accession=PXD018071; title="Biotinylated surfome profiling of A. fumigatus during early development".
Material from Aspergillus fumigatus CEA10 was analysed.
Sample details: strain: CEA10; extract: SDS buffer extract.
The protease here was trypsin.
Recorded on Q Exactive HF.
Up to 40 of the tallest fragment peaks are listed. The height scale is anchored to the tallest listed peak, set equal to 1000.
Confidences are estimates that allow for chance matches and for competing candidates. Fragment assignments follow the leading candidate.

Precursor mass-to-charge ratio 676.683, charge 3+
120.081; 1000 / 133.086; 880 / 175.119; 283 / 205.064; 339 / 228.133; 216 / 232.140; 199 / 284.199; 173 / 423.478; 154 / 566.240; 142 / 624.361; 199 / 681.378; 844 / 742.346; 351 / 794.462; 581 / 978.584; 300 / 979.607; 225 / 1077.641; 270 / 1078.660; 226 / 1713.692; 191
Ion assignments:
* 175.119 = y1
* 232.140 = y2
* 624.361 = y6
* 681.378 = y7
* 794.462 = y8
* 978.584 = y10
* 205.064 = b2
* 284.199 = int(IVA)
* 120.081 = F immonium
Top hit: M(ox)GFNDQEIVALIGAHALGR
How sure: 90%
Alternative assignments: none in contention
Modified residues: oxidation on M1
Calculated mass: 2027.0258 Da
Share of listed intensity explained: 60%
Source protein: Cytochrome c peroxidase, mitochondrial (ccp1, Q4WPF8)
Residues: 236-254
Protein's organism: Aspergillus fumigatus
Precursor neutral mass: 2027.027 Da
Stretches of unproven order: M1-G2, F3-V9, A10-L11, A14-L17